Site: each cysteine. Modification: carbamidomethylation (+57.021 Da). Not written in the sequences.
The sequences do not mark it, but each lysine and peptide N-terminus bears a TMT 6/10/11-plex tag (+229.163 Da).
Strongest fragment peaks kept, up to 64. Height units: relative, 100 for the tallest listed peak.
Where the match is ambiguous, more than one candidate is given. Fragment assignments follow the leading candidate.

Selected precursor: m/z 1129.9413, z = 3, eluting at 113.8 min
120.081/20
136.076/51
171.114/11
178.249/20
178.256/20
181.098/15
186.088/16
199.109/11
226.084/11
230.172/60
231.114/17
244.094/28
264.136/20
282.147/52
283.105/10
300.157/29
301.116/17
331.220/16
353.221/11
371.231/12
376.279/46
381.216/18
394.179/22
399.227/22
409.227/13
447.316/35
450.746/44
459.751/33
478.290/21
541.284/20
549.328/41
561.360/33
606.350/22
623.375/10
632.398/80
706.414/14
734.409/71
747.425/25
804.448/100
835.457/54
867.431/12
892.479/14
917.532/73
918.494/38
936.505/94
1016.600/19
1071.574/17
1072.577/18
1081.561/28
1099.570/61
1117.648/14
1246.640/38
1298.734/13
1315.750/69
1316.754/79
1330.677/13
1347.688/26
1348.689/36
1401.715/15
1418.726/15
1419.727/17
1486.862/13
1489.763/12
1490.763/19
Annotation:
  376.279 y_1 +K
  447.316 y_2 +A
  561.360 y_3 +N
  632.398 y_4 +A
  747.425 y_5 +D
  804.448 y_6 +G
  917.532 y_7 +I
  1016.600 y_8 +V
  1117.648 y_9 +T
  1315.750 y_11 +PT
  331.220 b_1 +T
  478.290 b_2 +F
  549.328 b_3 +A
  606.350 b_4 +G
  734.409 b_5 +Q
  835.457 b_6 +T
  936.505 b_7 +T
  1099.570 b_8 +Y
  1246.640 b_9 +F
  1347.688 b_10 +T
  1418.726 b_11 +A
  1489.763 b_12 +A
  1298.734 y_11-17
  706.414 y_12-17(2+)
  918.494 b_7-18
  1081.561 b_8-18
  1071.574 a_8
  171.114 int GI
  181.098 int PT-18
  186.088 int GQ
  199.109 int PT
  226.084 int NE-18
  244.094 int NE
  282.147 int EGI-18
  283.105 int NEG-18
  300.157 int EGI
  301.116 int NEG
  371.231 int TVIG
  399.227 int PTTV
  120.081 Imm-F
  136.076 Imm-Y
  230.172 cleaved tag
  1072.577 a_8 M+1
  1316.754 y_11 M+1
  1348.689 b_10 M+1
  1419.727 b_11 M+1
  1490.763 b_12 M+1
Likeliest peptide: TFAGQTTYFTAANEGIGLPTTVIGDANAK
Confidence in the match: confident
Modified residues: only the fixed ones | Matched intensity: 84% | Backbone bonds with an ion: 22 of 28 | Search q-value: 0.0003 | From protein: Basic membrane lipoprotein (Dhaf_2259, B8FSS9) | Protein positions: 307-335 | Taxon: Desulfitobacterium hafniense | Precursor neutral mass: 3386.802 Da

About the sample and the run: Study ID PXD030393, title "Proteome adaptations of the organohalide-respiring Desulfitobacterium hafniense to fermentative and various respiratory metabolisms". The sample derives from Desulfitobacterium hafniense DCB-2. Desulfitobacterium hafniense strain DCB-2 was grown in six conditions (pyruvate fermentation and five respiratory combinations of electron donors: pyruvate, lactate, H2; and acceptors: fumarate, the organohalide 3-chloro-4-hydroxyphenylacetate) to identify proteins linked to each energy metabolism. Triplicate cultures (18 samples) were split over two TMT10plex sets with a pooled bridge channel, each set fractionated into 12 OFF-Gel fractions. Sample conditions: strain: DCB-2; material: cells; extract: OFF-Gel peptide fraction; fraction: 02. Digestion protease: trypsin. Instrument = Orbitrap Fusion Lumos; fragmentation = HCD.